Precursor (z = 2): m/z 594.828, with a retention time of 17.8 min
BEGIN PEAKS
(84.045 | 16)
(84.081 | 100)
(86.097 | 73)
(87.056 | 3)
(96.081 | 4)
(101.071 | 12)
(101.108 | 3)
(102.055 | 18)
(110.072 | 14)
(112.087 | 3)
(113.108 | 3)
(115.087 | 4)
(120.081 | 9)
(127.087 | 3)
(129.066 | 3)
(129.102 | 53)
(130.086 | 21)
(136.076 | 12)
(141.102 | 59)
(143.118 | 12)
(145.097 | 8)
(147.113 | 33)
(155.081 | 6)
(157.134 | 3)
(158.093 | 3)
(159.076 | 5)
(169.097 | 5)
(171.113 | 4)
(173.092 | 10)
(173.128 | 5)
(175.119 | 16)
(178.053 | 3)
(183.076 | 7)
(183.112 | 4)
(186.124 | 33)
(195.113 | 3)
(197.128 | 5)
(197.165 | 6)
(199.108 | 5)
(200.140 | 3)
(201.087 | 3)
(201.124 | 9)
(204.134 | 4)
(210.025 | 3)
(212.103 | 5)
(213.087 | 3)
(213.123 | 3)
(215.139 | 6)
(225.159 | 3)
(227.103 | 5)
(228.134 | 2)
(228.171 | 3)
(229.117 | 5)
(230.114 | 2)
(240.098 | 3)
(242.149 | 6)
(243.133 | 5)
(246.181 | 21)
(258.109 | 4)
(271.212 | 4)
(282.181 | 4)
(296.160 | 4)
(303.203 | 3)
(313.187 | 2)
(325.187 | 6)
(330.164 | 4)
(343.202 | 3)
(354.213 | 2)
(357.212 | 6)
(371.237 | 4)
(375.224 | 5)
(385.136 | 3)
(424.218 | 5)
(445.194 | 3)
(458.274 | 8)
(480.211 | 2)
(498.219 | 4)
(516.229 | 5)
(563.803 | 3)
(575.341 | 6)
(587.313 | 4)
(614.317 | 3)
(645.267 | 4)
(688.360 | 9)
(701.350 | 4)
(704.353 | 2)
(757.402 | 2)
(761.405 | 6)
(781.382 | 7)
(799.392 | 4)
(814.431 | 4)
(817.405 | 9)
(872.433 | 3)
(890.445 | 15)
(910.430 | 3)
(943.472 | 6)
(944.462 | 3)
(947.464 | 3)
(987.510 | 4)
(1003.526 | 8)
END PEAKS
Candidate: K[Carbamidomethyl]LEADSLEVK (45%); or [Carbamidomethyl]-KLEADSLEVK (45%)
Too few site-determining ions to place the modification firmly.
Assignments, taking the likeliest candidate: E-H2O immonium (84.045), K-NH3 immonium (84.081), L/I immonium (86.097), K immonium (101.108), E immonium (102.055), y1-H2O (129.102), y1-NH3 (130.086), y1 (147.113), y2-H2O (228.171), y2 (246.181), a2 (271.212), b2-NH3 (282.181), internal SLE (330.164), y3-H2O (357.212), y3 (375.224), internal DSLE (445.194), y5 (575.341), b5 (614.317), b6 (701.350), y7 (761.405), b7 (814.431), y8-H2O (872.433), y8 (890.445), b8 (943.472), y9 (1003.526)

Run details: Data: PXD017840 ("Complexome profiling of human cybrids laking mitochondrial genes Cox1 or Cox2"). The sample derives from Homo sapiens. Sample conditions: run type: fraction series; strain: 143B osteosarcoma-derived cybrid; genotype: lacking mitochondrial MT-CO1 (Cox1); extract: blue-native gel slice, in-gel tryptic digest; fraction: 36. Protease: trypsin. For these measurements the instrument was Q Exactive and fragmentation was done by HCD.